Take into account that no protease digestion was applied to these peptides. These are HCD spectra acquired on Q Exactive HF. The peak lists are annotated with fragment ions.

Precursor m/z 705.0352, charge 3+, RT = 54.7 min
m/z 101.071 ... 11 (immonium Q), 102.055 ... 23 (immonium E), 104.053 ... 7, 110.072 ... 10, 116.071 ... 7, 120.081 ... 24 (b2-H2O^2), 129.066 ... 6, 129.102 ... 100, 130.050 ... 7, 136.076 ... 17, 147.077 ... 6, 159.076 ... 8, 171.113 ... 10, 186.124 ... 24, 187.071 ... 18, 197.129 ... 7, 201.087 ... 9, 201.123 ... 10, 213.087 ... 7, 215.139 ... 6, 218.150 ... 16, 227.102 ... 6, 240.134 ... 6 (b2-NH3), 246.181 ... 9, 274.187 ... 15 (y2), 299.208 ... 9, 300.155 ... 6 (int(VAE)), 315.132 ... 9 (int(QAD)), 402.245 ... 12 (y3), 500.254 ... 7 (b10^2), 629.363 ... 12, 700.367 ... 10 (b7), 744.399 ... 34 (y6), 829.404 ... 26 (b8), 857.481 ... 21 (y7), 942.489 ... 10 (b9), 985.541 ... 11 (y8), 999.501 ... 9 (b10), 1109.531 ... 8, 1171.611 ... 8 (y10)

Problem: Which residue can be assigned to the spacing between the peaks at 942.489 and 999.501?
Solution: Taking the difference yields 57.012, in agreement with glycine (G), residue mass 57.021.

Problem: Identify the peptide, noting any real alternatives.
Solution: KQADSVAELGEQIDNLQRV - 99%

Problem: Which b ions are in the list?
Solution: b7, b8, b9 and b10.

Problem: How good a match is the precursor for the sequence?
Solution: The error is +1.3 ppm relative to the theoretical m/z of 705.0343.

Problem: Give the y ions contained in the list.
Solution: y2, y3, y6, y7, y8 and y10.

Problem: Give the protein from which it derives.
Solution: Fast skeletal muscle myosin heavy chain isoform 2 (G0YU49), residues 1198 to 1216 (other genes whose proteins hold it: 3).